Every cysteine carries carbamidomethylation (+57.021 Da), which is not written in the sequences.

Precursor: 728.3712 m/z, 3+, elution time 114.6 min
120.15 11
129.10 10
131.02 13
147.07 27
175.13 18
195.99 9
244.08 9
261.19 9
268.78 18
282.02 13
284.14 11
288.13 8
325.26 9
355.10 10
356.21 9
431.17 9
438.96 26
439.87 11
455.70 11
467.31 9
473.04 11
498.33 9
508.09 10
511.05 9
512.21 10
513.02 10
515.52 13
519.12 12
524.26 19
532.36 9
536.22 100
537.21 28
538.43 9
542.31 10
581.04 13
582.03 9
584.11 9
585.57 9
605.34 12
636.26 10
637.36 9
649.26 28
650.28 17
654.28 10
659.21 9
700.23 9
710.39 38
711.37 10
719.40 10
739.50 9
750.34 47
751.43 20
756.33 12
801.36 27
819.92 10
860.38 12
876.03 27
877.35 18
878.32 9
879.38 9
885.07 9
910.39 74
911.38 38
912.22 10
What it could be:
#1 YPIACANSIGLLCTIPYTR: 99%
Chemical formula: C97H155N25O28S2
Theoretical neutral mass: 2182.0915 Da
Mass error: +0.1 ppm
Organism: Mus musculus
Observed mass: 2182.092 Da
Explained peaks: 175.13 [y1]; 268.78 [y4 2+]; 325.26 [y5 2+]; 455.70 [y7 2+]; 524.26 [b10 2+]; 536.22 [y4]; 537.21 [y4 isotope]; 649.26 [y5]; 654.28 [y11 2+]; 750.34 [y6]; 751.43 [y6 isotope]; 877.35 [b8]; 878.32 [b8 isotope]; 910.39 [y7]; 911.38 [y7 isotope]

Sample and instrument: Organism of origin: Mus musculus. Recorded for this sample: material: foetal testis; time: embryonic day 16.5; genotype: wild type; treatment: benzonase; extract: anti-HA immunoprecipitation. Peptides were produced with trypsin as the protease. Acquisition details: instrument Orbitrap Fusion Lumos, fragmentation HCD. Fragment masses are of low resolution, good to about 0.5 m/z.